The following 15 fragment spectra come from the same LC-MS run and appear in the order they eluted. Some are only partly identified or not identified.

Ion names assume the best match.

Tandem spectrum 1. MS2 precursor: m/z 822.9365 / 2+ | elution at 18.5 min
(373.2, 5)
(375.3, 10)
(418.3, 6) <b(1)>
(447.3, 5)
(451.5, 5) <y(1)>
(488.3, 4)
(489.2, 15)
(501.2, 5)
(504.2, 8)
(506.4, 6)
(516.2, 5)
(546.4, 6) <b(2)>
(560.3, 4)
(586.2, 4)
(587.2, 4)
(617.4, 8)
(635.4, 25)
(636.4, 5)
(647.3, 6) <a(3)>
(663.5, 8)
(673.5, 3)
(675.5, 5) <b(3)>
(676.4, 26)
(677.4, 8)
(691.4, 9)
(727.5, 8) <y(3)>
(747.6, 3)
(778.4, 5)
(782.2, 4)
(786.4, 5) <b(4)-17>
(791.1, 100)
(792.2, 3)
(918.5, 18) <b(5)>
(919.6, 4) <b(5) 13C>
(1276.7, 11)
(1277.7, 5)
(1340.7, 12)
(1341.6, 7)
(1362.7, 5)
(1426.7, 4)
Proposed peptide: [iTRAQ8plex]-LQEQDM[Oxidation]EK[iTRAQ8plex] - fairly high
Calculated monoisotopic mass: 1643.8650 Da

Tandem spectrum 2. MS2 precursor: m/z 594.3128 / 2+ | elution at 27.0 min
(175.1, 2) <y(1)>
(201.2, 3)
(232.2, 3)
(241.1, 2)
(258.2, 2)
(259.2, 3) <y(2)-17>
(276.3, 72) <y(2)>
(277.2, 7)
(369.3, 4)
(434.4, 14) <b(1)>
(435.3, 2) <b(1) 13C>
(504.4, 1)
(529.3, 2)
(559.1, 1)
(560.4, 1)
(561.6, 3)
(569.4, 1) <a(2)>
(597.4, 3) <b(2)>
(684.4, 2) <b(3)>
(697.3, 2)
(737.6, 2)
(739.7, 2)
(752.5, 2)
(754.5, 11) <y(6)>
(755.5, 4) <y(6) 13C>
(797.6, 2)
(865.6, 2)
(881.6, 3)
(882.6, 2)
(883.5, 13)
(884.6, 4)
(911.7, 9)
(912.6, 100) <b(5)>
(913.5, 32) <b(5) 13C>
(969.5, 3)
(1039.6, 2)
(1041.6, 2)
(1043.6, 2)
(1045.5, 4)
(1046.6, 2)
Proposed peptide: [iTRAQ8plex]-EYSLDTR - high
Calculated monoisotopic mass: 1186.6137 Da

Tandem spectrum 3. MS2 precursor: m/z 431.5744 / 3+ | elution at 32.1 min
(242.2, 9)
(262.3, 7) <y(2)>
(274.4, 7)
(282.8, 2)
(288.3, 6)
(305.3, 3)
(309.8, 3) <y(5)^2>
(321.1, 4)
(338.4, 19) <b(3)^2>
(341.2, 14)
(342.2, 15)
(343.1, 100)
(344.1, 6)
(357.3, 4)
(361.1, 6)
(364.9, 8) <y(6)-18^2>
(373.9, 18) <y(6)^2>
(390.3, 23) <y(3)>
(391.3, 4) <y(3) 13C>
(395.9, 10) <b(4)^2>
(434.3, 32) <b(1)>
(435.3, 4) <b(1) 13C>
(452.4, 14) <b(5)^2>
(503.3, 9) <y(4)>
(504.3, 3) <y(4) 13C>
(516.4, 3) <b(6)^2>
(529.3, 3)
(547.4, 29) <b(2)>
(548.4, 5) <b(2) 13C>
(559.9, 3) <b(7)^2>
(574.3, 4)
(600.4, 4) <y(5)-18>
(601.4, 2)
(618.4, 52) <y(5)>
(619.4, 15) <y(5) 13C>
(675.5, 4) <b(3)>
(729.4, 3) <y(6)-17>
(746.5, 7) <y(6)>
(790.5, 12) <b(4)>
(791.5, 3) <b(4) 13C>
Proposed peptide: [iTRAQ8plex]-EIQDLQSR - fairly high; or [iTRAQ8plex]-ELQDIQSR - very low
Calculated monoisotopic mass: 1291.7039 Da

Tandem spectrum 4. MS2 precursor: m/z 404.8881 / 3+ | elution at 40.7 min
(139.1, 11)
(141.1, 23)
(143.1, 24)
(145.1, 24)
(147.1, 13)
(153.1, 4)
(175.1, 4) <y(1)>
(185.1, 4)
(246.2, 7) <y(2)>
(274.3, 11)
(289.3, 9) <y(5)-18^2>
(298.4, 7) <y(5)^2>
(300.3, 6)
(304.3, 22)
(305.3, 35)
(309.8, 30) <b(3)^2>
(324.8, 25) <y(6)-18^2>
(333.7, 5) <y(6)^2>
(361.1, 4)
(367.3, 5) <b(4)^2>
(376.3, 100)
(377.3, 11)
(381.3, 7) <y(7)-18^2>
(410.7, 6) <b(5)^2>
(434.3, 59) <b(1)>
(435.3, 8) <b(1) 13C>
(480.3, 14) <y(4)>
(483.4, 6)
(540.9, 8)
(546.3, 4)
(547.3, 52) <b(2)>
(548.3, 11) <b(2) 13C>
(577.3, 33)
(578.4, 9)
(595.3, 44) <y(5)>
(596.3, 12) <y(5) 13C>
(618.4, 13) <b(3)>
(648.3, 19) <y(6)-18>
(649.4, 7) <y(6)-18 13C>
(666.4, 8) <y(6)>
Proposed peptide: [iTRAQ8plex]-ELADSFAR - high
Calculated monoisotopic mass: 1211.6453 Da

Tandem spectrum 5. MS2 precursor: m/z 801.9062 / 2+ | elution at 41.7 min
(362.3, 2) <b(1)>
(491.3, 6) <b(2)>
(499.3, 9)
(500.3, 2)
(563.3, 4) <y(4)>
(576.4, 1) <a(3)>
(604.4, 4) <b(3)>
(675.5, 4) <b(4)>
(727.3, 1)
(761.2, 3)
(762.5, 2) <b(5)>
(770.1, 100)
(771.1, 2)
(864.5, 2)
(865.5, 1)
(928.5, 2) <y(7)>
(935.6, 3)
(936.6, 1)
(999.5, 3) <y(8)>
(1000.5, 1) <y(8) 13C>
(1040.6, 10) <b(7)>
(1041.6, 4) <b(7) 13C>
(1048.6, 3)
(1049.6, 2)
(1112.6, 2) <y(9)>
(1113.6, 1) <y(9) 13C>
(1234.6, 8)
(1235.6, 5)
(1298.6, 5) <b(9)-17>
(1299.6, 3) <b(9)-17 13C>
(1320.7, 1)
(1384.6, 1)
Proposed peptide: [iTRAQ8plex]-GELASYDM[Oxidation]QLR - high
Calculated monoisotopic mass: 1601.8026 Da

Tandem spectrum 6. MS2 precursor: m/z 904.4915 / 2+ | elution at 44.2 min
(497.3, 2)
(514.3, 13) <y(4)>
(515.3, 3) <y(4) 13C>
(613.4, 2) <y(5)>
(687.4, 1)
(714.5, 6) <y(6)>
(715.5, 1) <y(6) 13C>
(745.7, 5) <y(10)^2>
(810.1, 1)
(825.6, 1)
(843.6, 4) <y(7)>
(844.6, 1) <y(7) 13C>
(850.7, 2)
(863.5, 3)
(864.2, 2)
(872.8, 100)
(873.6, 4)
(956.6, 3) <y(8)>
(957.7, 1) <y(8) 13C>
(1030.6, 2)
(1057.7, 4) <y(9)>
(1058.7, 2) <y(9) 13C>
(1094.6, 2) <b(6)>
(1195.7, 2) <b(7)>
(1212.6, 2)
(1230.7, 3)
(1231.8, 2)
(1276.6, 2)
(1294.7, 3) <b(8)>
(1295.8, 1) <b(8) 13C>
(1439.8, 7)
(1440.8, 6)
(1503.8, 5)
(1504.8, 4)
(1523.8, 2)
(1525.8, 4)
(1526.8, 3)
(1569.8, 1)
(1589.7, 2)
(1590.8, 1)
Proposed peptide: [Acetyl]-M[Oxidation]EK[iTRAQ8plex]TLETVPLER - high
Calculated monoisotopic mass: 1806.9704 Da

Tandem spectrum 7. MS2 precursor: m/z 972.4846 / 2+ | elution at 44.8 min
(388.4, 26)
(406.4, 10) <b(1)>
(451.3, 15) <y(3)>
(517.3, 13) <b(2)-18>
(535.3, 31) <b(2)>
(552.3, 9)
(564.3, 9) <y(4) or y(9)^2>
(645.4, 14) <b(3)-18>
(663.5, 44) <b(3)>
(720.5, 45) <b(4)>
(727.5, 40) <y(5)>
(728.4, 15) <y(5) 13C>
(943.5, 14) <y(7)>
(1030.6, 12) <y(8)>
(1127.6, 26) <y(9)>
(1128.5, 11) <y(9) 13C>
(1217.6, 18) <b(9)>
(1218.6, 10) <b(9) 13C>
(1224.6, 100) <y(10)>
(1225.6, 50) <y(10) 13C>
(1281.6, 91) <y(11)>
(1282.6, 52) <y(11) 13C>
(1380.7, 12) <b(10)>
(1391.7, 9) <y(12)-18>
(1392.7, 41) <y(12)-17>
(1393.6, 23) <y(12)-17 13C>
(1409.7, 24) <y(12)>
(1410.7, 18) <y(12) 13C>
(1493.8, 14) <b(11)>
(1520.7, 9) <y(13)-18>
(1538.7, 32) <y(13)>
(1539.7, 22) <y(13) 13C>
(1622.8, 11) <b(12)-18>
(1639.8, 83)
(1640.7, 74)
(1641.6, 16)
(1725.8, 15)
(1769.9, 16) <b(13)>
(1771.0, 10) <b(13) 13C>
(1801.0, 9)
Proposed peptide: [iTRAQ8plex]-TEQGPPSSEYIFER - high
Calculated monoisotopic mass: 1942.9579 Da

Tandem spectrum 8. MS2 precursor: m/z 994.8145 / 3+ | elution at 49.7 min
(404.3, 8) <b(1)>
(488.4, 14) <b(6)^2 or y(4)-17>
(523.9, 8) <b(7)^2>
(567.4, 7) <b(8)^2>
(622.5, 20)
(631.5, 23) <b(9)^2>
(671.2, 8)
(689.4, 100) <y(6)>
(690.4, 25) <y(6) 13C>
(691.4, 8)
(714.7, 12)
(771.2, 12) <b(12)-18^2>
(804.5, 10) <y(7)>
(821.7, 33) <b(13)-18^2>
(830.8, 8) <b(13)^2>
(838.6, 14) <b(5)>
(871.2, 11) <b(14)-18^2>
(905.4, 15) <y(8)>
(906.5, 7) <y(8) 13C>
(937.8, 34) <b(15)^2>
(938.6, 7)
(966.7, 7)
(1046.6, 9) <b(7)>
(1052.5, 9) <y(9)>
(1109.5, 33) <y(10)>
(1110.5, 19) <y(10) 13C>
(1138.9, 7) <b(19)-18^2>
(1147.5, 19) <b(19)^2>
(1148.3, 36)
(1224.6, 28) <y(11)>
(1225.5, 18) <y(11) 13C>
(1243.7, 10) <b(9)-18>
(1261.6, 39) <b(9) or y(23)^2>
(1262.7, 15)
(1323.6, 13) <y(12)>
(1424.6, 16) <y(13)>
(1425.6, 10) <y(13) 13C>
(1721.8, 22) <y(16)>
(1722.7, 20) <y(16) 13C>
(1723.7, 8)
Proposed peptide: [iTRAQ8plex]-VGETFHASQPSLTVDGFTDPSNSER - high
Calculated monoisotopic mass: 2981.4310 Da

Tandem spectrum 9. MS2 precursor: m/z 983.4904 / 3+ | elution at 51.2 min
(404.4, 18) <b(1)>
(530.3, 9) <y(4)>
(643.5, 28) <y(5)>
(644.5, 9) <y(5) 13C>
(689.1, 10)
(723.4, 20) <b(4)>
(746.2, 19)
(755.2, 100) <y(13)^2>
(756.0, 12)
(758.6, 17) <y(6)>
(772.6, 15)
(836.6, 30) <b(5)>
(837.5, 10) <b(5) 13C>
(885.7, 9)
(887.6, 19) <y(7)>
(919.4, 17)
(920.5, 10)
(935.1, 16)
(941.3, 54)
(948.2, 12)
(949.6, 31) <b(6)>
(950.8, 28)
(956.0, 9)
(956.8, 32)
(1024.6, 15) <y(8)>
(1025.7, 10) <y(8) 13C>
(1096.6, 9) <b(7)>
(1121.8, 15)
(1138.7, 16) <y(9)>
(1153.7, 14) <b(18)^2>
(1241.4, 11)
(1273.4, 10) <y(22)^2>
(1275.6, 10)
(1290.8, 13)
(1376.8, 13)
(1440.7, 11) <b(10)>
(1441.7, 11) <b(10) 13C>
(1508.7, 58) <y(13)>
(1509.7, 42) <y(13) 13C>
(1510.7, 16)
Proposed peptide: [iTRAQ8plex]-VM[Oxidation]TAILM[Oxidation]ENTPGSENHEDIELLR - high
Calculated monoisotopic mass: 2947.4574 Da

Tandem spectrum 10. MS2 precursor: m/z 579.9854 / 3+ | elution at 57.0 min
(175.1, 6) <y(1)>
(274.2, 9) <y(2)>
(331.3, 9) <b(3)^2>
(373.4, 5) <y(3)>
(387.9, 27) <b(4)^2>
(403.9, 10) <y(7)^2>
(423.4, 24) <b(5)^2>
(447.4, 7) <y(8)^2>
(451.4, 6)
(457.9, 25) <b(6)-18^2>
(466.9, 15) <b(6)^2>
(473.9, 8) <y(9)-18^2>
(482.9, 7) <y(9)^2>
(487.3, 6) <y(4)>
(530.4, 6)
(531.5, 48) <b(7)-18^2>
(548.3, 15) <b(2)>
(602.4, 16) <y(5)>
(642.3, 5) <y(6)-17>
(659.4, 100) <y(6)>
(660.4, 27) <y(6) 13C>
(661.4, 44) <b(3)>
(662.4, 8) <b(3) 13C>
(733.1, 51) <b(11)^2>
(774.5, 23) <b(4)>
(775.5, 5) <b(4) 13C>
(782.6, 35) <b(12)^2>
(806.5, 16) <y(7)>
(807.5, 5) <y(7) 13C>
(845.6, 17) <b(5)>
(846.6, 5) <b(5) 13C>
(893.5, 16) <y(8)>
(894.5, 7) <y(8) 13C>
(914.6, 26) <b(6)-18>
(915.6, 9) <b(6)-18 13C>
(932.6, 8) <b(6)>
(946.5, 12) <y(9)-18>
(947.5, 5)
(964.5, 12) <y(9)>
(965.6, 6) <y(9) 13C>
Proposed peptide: [iTRAQ8plex]-ENLLASFGDNVVR - high
Calculated monoisotopic mass: 1736.9364 Da

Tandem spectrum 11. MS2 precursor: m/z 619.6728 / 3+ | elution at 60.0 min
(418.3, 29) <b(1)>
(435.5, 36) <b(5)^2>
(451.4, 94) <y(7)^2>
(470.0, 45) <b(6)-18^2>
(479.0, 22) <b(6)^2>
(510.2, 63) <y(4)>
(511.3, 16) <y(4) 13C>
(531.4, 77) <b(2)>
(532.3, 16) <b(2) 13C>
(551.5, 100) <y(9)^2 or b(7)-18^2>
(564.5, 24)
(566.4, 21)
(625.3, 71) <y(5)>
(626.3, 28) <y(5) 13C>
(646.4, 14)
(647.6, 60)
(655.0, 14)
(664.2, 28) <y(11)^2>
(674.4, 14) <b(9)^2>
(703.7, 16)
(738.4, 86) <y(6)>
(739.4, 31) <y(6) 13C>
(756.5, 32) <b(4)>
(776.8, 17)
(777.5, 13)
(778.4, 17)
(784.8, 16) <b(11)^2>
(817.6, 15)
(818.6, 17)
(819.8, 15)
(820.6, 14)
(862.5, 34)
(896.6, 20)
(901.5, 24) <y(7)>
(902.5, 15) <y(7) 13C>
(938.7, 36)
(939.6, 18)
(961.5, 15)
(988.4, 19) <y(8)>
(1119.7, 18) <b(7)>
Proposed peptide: [iTRAQ8plex]-LLPQLSYLDGYDR - high
Calculated monoisotopic mass: 1855.9987 Da

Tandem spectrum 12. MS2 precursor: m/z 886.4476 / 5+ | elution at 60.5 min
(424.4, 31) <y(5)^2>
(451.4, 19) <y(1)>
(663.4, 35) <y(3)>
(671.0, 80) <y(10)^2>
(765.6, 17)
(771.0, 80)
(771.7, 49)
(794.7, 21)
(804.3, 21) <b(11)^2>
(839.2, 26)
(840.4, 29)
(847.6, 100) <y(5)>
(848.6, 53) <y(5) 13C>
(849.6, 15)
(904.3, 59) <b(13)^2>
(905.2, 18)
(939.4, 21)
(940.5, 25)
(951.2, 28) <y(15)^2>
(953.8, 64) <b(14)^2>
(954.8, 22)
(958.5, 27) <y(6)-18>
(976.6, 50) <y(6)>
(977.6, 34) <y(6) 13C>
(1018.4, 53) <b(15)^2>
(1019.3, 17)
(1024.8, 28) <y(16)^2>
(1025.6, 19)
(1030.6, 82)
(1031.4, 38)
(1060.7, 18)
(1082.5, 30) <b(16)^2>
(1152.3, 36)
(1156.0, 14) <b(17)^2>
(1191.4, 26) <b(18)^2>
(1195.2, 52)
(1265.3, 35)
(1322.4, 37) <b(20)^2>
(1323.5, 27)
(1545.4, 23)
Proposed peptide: [iTRAQ8plex]-LVLNRNPANYFAEVEQM[Oxidation]AFDPSNM[Oxidation]PPGIEPSPDK[iTRAQ8plex] - fairly high
Calculated monoisotopic mass: 4427.2027 Da

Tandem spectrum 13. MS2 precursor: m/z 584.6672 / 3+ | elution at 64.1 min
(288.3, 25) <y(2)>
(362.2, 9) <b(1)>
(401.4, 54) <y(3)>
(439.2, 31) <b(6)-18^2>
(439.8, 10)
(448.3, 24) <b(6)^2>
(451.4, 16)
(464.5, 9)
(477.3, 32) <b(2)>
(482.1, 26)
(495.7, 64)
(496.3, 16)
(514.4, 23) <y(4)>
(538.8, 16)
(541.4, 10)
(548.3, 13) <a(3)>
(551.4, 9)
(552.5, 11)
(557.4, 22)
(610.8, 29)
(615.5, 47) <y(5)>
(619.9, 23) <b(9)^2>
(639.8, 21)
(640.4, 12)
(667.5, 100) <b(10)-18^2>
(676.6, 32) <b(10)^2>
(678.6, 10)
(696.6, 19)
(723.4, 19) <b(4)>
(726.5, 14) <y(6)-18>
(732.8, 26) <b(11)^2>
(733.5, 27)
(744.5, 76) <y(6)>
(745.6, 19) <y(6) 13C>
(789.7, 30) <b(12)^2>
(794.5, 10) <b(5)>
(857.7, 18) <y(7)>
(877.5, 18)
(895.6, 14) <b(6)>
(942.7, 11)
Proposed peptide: [iTRAQ8plex]-GDVM[Oxidation]ATLETLLLR - high
Calculated monoisotopic mass: 1750.9806 Da

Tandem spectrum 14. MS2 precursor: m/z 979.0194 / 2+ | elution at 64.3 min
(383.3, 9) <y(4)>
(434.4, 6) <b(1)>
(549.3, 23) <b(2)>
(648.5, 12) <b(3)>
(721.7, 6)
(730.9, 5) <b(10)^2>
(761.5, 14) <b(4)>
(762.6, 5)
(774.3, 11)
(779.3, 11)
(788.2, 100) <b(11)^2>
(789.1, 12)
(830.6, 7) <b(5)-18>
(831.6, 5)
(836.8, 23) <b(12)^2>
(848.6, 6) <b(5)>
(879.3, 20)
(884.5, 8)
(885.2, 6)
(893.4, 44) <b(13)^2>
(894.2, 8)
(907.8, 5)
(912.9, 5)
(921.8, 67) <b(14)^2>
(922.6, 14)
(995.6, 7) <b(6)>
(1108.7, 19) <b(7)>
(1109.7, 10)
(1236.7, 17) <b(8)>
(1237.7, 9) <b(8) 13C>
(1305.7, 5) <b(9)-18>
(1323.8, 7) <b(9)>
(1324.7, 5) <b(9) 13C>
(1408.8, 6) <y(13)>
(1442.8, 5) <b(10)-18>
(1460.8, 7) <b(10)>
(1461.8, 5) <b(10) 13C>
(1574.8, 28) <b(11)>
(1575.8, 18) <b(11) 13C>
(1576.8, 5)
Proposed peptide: [iTRAQ8plex]-EDVLSFIQSHNPLGP - high
Calculated monoisotopic mass: 1956.0259 Da

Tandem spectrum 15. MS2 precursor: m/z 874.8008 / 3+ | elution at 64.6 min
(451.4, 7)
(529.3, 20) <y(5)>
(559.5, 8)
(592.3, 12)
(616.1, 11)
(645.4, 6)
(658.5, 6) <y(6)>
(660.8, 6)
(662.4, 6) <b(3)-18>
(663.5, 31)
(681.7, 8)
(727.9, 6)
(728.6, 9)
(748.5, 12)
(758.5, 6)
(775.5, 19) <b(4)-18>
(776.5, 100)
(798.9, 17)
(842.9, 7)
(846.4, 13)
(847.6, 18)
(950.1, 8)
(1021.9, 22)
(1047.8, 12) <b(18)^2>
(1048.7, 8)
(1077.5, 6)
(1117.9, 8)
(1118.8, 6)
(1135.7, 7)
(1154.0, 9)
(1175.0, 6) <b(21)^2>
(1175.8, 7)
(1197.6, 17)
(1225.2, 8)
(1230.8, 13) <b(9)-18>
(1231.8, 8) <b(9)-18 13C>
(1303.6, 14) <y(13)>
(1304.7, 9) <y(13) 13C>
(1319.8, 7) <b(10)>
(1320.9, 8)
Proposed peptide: [iTRAQ8plex]-EVFLLAASIAPAGSGFEEPGTVR - low

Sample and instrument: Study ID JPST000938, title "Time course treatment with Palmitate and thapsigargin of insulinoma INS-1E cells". Taxonomy: Rattus rattus. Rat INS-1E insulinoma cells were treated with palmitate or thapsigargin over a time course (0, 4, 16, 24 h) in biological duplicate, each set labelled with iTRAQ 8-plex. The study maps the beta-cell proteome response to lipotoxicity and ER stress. The sample: material: INS-1E insulinoma cells; strain: INS-1E. The protease here was trypsin. Spectra from LTQ Orbitrap Velos, fragmentation method CID. Fragment tolerance: 0.5 m/z.